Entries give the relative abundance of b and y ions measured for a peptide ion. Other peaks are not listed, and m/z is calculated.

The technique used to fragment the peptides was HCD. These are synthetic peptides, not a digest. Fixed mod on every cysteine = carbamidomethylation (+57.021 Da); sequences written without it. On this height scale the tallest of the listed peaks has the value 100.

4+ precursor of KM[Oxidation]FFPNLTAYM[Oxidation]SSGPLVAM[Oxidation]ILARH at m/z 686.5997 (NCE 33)
156.077 100 y1
212.107 22 b3++
276.138 3 b2
312.178 13 y2
334.167 5 b5++
378.713 3 y6++
383.215 22 y3
391.189 21 b6++
414.231 10 y7++
423.206 5 b3
447.731 10 b7++
463.766 4 y8++
496.299 27 y4
498.255 10 b8++
533.773 2 b9++
559.953 4 y15+++
568.834 13 y10++
570.274 45 b4
597.345 14 y11++
609.383 19 y5
615.305 3 b10++
617.315 2 y17+++
640.861 11 y12++
684.377 44 y13++
756.419 15 y6
757.895 29 y14++
781.370 54 b6
827.456 44 y7
839.426 24 y15++
874.945 14 y16++
894.454 15 b7
925.469 6 y17++
926.524 13 y8
995.502 4 b8
1039.608 2 y9
1066.539 8 b9
1136.661 8 y10
1193.682 7 y11
1229.602 3 b10
1367.746 3 y13

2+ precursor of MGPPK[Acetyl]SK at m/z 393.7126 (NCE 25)
147.113 1 y1
189.069 15 b2
234.145 2 y2
251.155 1 y4++
286.122 5 b3
299.682 100 y5++
328.192 8 y6++
404.250 2 y3
501.303 30 y4
598.356 37 y5
655.377 64 y6

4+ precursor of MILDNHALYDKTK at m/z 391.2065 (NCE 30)
147.113 32 y1
188.631 3 y3++
245.132 15 b2
248.160 42 y2
325.847 3 y8+++
327.676 4 y5++
363.861 4 y9+++
376.255 30 y3
402.203 3 y10+++
419.737 2 y7++
439.898 9 y11+++
488.267 36 y8++
491.282 32 y4
536.268 5 b9++
545.288 32 y9++
602.801 100 y10++
654.346 40 y5
659.344 62 y11++
767.430 35 y6
838.467 40 y7
975.526 6 y8
1071.529 3 b9

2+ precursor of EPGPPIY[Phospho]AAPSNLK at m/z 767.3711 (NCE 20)
147.113 4 y1
260.197 4 y2
374.240 1 y3
461.272 3 y4
558.325 78 y5
577.286 3 y10++
625.813 27 y11++
629.362 20 y6
654.323 100 y12++
700.399 15 y7
702.850 5 y13++
943.428 46 y8
976.418 3 b9
1056.513 3 y9
1153.565 9 y10
1307.640 3 y12
1387.629 1 b13

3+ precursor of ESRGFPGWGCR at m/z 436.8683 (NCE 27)
175.119 8 y1
196.589 2 y3++
289.140 2 b5++
289.629 7 y4++
335.150 7 y2
337.666 7 b6++
366.177 5 b7++
366.666 37 y6++
373.183 2 b3
392.171 100 y3
430.204 4 b4
459.217 2 b8++
546.761 1 y9++
577.273 62 b5
578.250 63 y4
590.277 6 y10++
635.272 64 y5
731.347 49 b7

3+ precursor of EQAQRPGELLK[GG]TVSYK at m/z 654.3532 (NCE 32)
147.113 23 y1
258.108 12 b2
310.176 24 y2
397.208 41 y3
420.235 8 y6++
476.777 11 y7++
496.277 19 y4
533.319 6 y8++
597.324 48 y5
613.305 4 b5
674.877 5 y11++
752.928 22 y12++
767.379 2 b7
816.957 22 y13++
839.462 54 y6
852.476 100 y14++
896.422 9 b8
916.505 4 y15++
952.546 26 y7
1009.506 7 b9
1065.630 6 y8
1122.590 11 b10
1348.747 5 y11

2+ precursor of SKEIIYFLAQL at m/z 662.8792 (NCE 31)
132.102 55 y1
216.134 28 b2
260.160 67 y2
331.198 37 y3
345.177 22 b3
441.242 14 b7++
444.282 15 y4
458.261 53 b4
497.784 12 b8++
571.345 57 b5
591.350 15 y5
734.408 31 b6
867.497 28 y7
881.477 100 b7
994.561 51 b8
1065.598 51 b9
1193.656 11 b10

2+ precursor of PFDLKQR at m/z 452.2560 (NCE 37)
175.119 33 y1
245.128 10 b2
272.682 7 y4++
303.178 14 y2
330.195 4 y5++
360.155 25 b3
403.730 10 y6++
431.272 25 y3
473.239 1 b4
544.357 84 y4
601.334 2 b5
659.383 100 y5
806.452 88 y6

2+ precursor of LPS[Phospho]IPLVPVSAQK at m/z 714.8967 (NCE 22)
147.113 4 y1
211.144 6 b2
378.142 9 b3
433.241 8 y4
469.787 12 y9++
491.227 27 b4
629.362 87 y6
658.355 32 y12++
701.363 8 b6
728.430 10 y7
800.432 37 b7
938.567 100 y9
996.553 6 b9
1051.651 7 y10
1218.649 4 y11